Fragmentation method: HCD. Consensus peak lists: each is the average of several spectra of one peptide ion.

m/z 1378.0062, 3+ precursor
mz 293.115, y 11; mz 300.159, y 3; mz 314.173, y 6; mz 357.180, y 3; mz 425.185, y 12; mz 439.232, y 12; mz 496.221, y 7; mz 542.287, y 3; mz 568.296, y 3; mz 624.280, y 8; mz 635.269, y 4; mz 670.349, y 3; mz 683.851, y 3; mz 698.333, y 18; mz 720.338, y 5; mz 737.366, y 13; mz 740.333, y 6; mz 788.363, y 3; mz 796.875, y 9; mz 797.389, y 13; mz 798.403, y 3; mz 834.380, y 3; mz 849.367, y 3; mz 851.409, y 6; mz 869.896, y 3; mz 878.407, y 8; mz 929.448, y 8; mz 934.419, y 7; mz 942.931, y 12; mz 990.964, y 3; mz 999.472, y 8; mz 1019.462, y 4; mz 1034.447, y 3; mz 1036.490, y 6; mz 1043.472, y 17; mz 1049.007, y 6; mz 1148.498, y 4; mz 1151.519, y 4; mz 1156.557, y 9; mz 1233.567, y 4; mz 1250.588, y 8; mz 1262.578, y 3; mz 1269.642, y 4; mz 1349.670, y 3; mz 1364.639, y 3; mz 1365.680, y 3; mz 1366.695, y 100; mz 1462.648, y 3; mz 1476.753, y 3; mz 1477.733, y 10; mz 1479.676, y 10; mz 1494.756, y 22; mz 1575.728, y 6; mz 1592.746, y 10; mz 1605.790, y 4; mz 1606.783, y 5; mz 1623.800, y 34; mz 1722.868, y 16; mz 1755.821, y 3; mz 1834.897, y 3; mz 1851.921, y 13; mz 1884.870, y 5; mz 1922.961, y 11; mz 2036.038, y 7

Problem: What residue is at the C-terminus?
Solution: Arginine, R.

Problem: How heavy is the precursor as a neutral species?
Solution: 4130.997 Da, the result of (m/z minus 1.00728) times 3.

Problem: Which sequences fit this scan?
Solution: NYFAQLNGQDVNDLYELVLAEVEQPLLDMVMQYTR
Match probability: 99%

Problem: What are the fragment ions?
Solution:
y3 +YTR: 439.232
y5 +MQ: 698.333
y8 +DMV: 1043.472
y9 +L: 1156.557
y10 +L: 1269.642
y11 +P: 1366.695
y11 2+: 683.851
y12 +Q: 1494.756
y13 +E: 1623.800
y14 +V: 1722.868
y15 +E: 1851.921
y16 +A: 1922.961
y17 +L: 2036.038
b3 +NYF: 425.185
b4 +A: 496.221
b5 +Q: 624.280
b6 +L: 737.366
b7 +N: 851.409
b9 +GQ: 1036.490
b10 +D: 1151.519
b11 +V: 1250.588
b12 +N: 1364.639
b14 +DL: 1592.746
b15 +Y: 1755.821
y11-NH3: 1349.670
y12-H2O: 1476.753
y12-NH3: 1477.733
y13-H2O: 1605.790
y13-NH3: 1606.783
y15-NH3: 1834.897
b6-NH3: 720.338
b7-NH3: 834.380
b9-NH3: 1019.462
b11-NH3: 1233.567
b14-NH3: 1575.728
int YE: 293.115
int AEV: 300.159
int LAE: 314.173
int VEQ: 357.180

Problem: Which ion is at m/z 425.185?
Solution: Identity of m/z 425.185: b3 - the first 3 residues (NYF), charge 1+.